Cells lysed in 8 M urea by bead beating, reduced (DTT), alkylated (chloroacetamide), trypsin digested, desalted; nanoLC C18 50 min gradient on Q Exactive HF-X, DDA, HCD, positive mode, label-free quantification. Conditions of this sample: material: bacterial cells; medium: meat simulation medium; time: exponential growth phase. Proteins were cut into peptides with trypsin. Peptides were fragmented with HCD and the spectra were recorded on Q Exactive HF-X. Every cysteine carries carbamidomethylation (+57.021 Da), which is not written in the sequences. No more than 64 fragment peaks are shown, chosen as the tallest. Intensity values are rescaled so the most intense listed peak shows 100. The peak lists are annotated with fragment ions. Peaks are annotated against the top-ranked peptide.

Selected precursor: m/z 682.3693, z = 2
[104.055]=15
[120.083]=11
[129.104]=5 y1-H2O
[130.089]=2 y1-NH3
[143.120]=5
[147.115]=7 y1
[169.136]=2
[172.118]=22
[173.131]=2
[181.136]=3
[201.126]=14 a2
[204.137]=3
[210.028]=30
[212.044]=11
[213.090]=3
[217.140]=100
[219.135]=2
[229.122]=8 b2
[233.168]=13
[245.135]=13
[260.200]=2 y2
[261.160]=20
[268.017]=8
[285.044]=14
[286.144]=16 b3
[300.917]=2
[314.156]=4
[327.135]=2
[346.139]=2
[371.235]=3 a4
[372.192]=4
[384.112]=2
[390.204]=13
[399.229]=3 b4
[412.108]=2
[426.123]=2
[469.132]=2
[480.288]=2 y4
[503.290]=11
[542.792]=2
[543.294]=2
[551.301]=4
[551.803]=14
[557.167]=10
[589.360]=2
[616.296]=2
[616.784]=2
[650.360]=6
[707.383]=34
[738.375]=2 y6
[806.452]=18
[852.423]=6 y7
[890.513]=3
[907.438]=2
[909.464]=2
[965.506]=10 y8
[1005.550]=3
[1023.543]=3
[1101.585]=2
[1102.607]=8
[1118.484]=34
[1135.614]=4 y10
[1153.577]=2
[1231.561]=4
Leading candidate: DLGILNEEGYIK
Conf.: high
PTMs: none
Molecular formula: C61H98N14O21
Share of listed intensity explained: 15%
Bonds covered: 8 of 11
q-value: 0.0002
Source protein: Thioredoxin reductase (trxB, A0A1D2LGG2)
Protein positions: 251-262
Organism: Brochothrix thermosphacta
Measured neutral mass: 1362.724 Da